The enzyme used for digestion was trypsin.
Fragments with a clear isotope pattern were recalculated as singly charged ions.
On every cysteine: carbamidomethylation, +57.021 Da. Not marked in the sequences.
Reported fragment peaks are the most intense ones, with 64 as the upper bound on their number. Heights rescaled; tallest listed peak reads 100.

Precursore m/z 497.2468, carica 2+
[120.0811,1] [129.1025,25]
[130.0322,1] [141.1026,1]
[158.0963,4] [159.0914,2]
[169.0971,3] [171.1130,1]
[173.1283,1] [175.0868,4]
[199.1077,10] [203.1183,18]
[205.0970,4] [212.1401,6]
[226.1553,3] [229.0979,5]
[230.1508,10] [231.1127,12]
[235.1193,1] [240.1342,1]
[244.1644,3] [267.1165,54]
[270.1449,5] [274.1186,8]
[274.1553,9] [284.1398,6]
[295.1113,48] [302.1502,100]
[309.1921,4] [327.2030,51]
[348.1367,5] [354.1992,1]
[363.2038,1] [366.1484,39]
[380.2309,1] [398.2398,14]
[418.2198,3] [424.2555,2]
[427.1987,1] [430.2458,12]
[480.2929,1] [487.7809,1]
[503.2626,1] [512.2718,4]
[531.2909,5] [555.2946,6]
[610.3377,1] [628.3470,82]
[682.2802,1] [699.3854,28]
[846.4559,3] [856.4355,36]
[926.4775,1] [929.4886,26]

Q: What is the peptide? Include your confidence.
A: M[Oxidation]FAPTKPW [99%]

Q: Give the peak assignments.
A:
ion	m/z
y1	205.10
y2	302.15
y3	430.25
y4	531.29
y5	628.35
y6	699.39
y7	846.46
b2	295.11
b3	366.15
y2-H2O	284.14
y5-H2O	610.34
b2-CH4SO	231.11
b3-H2O	348.14
a2	267.12
internal AP-CO	141.10
internal AP	169.10
internal PT-CO	171.11
internal PT	199.11
internal TK-H2O	212.14
internal KP	226.16
internal TK	230.15
internal APT	270.14
internal PTK-H2O	309.19
internal PTK	327.20
internal APTK	398.24
internal PTKP	424.26
Imm-F	120.08
Imm-W	159.09

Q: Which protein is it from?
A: LOW QUALITY PROTEIN: 60S ribosomal protein L4 (LOC118281114, A0A9R0F2P5, Spodoptera frugiperda), residues 105 to 112; the same sequence is also encoded elsewhere (other genes: 2).

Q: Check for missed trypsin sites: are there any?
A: No site was missed.

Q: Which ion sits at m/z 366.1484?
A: m/z 366.1484 = b3; the first 3 residues (MFA), charge 1+.